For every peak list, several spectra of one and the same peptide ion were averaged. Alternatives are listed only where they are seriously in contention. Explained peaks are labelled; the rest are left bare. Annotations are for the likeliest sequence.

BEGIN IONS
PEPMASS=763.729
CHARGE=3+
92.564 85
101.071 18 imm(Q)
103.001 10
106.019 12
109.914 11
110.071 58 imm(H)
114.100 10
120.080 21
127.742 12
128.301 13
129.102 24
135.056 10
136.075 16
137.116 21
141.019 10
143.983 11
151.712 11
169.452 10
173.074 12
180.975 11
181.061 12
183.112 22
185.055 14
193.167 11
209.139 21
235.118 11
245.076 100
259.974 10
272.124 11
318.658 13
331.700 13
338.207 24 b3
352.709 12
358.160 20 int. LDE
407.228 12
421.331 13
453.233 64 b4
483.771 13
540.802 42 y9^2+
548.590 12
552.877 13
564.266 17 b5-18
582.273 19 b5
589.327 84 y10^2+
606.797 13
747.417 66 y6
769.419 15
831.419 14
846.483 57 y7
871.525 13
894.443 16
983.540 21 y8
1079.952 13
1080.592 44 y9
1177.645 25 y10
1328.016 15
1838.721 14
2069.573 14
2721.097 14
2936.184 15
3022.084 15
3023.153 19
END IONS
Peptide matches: {"Q[Gln->pyro-Glu]LLDEVQSICPPHVTIMQVR": "high"}
PTMs: cyclisation to pyroglutamate on Q1
Elemental formula: C100H165N27O30S2
Share of listed intensity explained: 41%
Backbone bonds with an ion: 8 of 19
From protein: UTP--glucose-1-phosphate uridylyltransferase (galU, P0AEP3)
Protein positions: 89-108
Protein's organism: Escherichia coli

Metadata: In terms of species, the sample is from Escherichia coli. Dissociation method: HCD.